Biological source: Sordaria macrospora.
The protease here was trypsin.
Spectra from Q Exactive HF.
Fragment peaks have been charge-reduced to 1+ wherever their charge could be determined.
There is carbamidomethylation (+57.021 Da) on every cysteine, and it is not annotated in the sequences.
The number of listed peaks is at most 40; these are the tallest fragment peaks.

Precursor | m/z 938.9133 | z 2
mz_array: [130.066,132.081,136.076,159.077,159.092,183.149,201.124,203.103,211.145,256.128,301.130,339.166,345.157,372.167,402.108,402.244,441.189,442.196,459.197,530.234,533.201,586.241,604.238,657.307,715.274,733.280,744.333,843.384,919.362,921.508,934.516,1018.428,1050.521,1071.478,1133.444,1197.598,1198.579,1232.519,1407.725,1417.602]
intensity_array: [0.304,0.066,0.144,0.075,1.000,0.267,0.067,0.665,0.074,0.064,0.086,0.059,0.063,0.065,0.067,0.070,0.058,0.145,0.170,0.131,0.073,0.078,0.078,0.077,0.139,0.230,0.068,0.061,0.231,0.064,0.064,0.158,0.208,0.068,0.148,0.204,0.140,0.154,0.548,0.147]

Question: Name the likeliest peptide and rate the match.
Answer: DGSCLAEWVDVAGGWASP
Assignment confidence: confident, 99%

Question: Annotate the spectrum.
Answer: 159.077 int(AS); 159.092 imm W; 203.103 y2; 256.128 y3-H2O; 301.130 int(GGW); 345.157 int(CLA); 372.167 int(AGGW); 402.108 b4-H2O; 533.201 b5; 604.238 b6; 715.274 b7-H2O; 733.280 b7; 919.362 b8; 1018.428 b9; 1133.444 b10; 1232.519 b11; 1417.602 b14

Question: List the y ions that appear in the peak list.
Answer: y2.

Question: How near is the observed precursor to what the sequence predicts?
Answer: The theoretical m/z is 938.9122, which gives an error of +1.2 ppm.

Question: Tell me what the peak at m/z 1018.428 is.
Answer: Peak m/z 1018.428 -> b9: the first 9 residues (DGSCLAEWV), charge 1+.

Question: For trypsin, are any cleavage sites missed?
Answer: Missed sites: 0.